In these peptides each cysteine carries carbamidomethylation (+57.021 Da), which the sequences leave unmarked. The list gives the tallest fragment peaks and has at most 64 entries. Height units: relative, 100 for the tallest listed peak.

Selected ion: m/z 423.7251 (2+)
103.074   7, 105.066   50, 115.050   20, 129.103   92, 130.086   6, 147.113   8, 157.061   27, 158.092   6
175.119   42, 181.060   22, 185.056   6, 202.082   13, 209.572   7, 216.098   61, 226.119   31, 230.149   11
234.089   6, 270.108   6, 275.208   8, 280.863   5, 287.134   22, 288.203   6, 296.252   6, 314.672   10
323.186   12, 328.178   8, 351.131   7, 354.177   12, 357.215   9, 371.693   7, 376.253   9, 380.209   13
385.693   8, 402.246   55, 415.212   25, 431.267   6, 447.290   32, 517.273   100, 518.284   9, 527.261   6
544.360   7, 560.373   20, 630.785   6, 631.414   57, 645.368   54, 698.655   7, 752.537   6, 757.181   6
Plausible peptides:
- SNKDNLR (99%)
Formula: C33H59N13O13
Backbone bonds with an ion: 6 of 6
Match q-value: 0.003
Precursor neutral mass: 845.436 Da
Matched peaks:
mz,ion
175.119,y(1)
288.203,y(2)
402.246,y(3)
517.273,y(4)
645.368,y(5)
323.186,y(5) 2+
380.209,y(6) 2+
202.082,b(2)
158.092,y(1)-NH3
314.672,y(5)-NH3 2+
371.693,y(6)-NH3 2+
185.056,b(2)-NH3
415.212,parent-NH3 2+

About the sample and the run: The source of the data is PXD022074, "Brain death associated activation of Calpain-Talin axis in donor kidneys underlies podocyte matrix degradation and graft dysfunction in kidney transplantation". Organism: Homo sapiens. Conditions of this sample: run type: fraction series; material: kidney cortex biopsy, pooled; fraction: gel slice 01. Proteolysis was carried out with trypsin. Tandem mass spectra were obtained on Q Exactive HF.